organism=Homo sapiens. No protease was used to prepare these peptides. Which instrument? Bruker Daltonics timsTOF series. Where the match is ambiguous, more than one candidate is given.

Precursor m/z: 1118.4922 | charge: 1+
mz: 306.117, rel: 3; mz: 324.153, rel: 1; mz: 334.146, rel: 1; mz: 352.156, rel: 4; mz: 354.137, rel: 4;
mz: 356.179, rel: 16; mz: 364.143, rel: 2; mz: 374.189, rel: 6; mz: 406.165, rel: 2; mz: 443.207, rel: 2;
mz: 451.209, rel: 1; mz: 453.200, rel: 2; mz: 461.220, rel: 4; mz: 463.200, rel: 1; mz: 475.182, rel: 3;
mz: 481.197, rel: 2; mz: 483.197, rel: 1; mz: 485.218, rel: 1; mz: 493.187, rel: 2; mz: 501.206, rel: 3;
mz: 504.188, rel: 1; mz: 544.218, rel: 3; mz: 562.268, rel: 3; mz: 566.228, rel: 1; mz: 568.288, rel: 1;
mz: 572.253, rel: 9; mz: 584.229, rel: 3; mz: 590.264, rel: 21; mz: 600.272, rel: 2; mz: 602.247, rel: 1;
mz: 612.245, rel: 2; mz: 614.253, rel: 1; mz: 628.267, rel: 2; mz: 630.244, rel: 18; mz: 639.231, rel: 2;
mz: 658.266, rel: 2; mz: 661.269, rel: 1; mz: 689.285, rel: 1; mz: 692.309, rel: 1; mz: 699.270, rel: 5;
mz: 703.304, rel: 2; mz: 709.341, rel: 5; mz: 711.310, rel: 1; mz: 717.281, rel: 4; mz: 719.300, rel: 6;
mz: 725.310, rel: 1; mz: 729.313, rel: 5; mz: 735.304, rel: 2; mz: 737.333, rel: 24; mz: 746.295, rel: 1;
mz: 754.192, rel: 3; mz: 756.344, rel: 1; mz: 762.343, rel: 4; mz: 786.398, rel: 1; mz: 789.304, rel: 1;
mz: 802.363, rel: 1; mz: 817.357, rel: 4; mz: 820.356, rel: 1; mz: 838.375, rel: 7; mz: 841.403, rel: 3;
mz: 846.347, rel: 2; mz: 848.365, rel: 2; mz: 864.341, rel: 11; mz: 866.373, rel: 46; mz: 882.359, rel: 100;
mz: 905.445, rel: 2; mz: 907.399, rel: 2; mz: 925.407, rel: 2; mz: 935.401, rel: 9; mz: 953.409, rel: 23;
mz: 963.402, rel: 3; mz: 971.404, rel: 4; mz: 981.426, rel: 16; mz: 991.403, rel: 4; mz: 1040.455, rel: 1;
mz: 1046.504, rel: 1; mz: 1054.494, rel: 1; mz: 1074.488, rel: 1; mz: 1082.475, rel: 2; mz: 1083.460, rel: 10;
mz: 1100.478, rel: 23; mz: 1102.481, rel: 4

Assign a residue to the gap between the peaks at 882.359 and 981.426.
Spacing 99.067 -> valine (V), residue mass 99.068.

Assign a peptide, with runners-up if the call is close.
{"HVHSEFESF": "secure, 99%"}

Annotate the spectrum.
882.36 y_7, 866.37 b_7, 737.33 b_6, 953.41 b_8, 1100.48 parent-H2O, 590.26 b_5, 981.43 y_8, 864.34 y_7-H2O, 935.40 b_8-H2O, 572.25 b_5-H2O, 838.38 a_7, 374.19 b_3, 709.34 a_6, 354.14 internal-HSE, 461.22 b_4, 562.27 a_5, 963.40 y_8-H2O, 501.21 internal-HSEF, 453.20 internal-VHSE, 925.41 a_8, 364.14 y_3-H2O, 658.27 y_5, 443.21 b_4-H2O, 493.19 internal-SEFE, 848.37 b_7-H2O

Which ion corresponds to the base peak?
You are looking at y_7 at m/z 882.359, which corresponds to the last 7 residues (HSEFESF), charge 1+.

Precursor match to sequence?
m/z calculated: 1118.4901. Resulting error: +1.8 ppm.